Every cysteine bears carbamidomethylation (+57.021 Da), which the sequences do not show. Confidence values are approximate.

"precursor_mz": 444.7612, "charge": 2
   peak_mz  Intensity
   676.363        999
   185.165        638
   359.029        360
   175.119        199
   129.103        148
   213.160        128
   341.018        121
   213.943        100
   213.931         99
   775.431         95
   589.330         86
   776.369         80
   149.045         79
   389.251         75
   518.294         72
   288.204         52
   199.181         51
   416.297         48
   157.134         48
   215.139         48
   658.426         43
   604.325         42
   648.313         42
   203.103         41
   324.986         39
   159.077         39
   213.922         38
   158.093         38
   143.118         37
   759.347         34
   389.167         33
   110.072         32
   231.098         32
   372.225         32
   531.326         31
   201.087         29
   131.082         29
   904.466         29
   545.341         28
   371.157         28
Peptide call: LVSAETLR [high, 99%]
Theoretical neutral mass: 887.5076 Da
Mass error: +0.2 ppm
Cleavages seen: 7 of 7
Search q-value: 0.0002
Protein: DNA polymerase subunit gamma-2 (POLG2, Q9UHN1)
Location: 147-154
Measured neutral mass: 887.508 Da
Order not fixed by the main ion series: none
Peak assignments:
* 175.119 = y1
* 288.204 = y2
* 389.251 = y3
* 518.294 = y4
* 589.330 = y5
* 676.363 = y6
* 775.431 = y7
* 213.160 = b2
* 158.093 = y1-NH3
* 372.225 = y3-NH3
* 185.165 = a2
* 131.082 = internal-SA-CO
* 159.077 = internal-SA
* 201.087 = internal-AE
* 203.103 = internal-ET-CO
* 215.139 = internal-TL
* 231.098 = internal-ET
* 389.167 = internal-SAET

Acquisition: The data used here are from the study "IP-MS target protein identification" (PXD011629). The sample: material: SDS-PAGE gel band of immunoprecipitate; treatment: immunoprecipitation with monoclonal antibody; extract: antibody pull-down, in-gel digest. The digest was prepared with trypsin. Fragmentation by HCD.